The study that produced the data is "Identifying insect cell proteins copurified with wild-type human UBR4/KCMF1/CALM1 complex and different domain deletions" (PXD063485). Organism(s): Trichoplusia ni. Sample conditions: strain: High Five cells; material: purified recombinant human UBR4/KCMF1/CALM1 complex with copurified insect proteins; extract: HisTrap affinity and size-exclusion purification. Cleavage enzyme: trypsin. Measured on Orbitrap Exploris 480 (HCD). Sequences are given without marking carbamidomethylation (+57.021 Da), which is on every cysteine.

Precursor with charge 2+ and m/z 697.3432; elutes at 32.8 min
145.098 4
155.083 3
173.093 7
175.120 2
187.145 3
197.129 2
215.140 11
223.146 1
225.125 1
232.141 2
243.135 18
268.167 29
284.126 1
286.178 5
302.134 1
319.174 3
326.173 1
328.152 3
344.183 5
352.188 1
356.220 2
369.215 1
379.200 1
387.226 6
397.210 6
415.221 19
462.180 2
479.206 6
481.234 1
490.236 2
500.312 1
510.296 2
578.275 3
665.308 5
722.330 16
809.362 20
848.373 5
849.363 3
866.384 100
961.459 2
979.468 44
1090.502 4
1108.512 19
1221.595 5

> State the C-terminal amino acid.
Arginine [R].

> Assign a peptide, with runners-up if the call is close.
ATLEIGSGSVCSGR, almost certain, 99%

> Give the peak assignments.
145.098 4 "a2"
155.083 3 "b2-H2O"
173.093 7 "b2"
175.120 2 "y1"
187.145 3 "int(TL-CO)"
197.129 2 "int(TL-H2O)"
215.140 11 "int(TL)"
223.146 1 "unassigned"
225.125 1 "int(LE-H2O)"
232.141 2 "y2"
243.135 18 "int(LE)"
268.167 29 "b3-H2O"
284.126 1 "unassigned"
286.178 5 "b3"
302.134 1 "unassigned"
319.174 3 "y3"
326.173 1 "int(TLE-H2O)"
328.152 3 "unassigned"
344.183 5 "int(TLE)"
352.188 1 "unassigned"
356.220 2 "int(LEI)"
369.215 1 "unassigned"
379.200 1 "unassigned"
387.226 6 "a4"
397.210 6 "b4-H2O"
415.221 19 "b4"
462.180 2 "y4-NH3"
479.206 6 "y4"
481.234 1 "y10-H2O++"
490.236 2 "y10++"
500.312 1 "unassigned"
510.296 2 "b5-H2O"
578.275 3 "y5"
665.308 5 "y6"
722.330 16 "y7"
809.362 20 "y8"
848.373 5 "y9-H2O"
849.363 3 "y9-NH3"
866.384 100 "y9"
961.459 2 "y10-H2O"
979.468 44 "y10"
1090.502 4 "y11-H2O"
1108.512 19 "y11"
1221.595 5 "y12"

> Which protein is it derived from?
Uncharacterized protein LOC113496765 (LOC113496765, A0A7E5VU75), residues 240 to 253; it is shared, with other genes numbering 1.

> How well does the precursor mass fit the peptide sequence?
Theoretical m/z 697.3406; mass error +3.7 ppm.